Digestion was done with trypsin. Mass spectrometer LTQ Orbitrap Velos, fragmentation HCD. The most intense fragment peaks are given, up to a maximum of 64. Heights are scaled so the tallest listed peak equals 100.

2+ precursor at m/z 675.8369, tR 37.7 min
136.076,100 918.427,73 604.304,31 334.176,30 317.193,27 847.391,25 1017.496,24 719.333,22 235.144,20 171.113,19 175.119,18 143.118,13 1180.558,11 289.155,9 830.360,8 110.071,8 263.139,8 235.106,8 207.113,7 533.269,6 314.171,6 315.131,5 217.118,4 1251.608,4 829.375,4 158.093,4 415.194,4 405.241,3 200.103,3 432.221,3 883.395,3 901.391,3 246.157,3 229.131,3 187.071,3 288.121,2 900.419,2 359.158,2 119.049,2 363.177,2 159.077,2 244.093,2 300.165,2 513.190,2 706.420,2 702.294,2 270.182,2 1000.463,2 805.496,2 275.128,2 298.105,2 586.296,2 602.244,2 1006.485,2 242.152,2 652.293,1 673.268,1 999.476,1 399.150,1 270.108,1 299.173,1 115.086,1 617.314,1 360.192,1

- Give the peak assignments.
  175.119  y1 +R
246.157  y2 +A
317.193  y3 +A
432.221  y4 +D
533.269  y5 +T
604.304  y6 +A
719.333  y7 +D
847.391  y8 +Q
918.427  y9 +A
1017.496  y10 +V
1180.558  y11 +Y
1251.608  y12 +A
171.113  b2 +VA
334.176  b3 +Y
158.093  y1-17
229.131  y2-17
300.165  y3-17
415.194  y4-17
586.296  y6-18
829.375  y8-18
830.360  y8-17
900.419  y9-18
1000.463  y10-17
143.118  a2
159.077  internal-DA-28
187.071  internal-DA
200.103  internal-AQ
207.113  internal-AY-28
235.106  internal-AY
235.144  internal-YV-28
244.093  internal-QD
263.139  internal-YV
270.108  internal-DAT-18
288.121  internal-DAT
299.173  internal-VAQ
315.131  internal-AQD
359.158  internal-ATDA
136.076  immonium Y

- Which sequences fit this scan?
  VAYVAQDATDAAR [99%]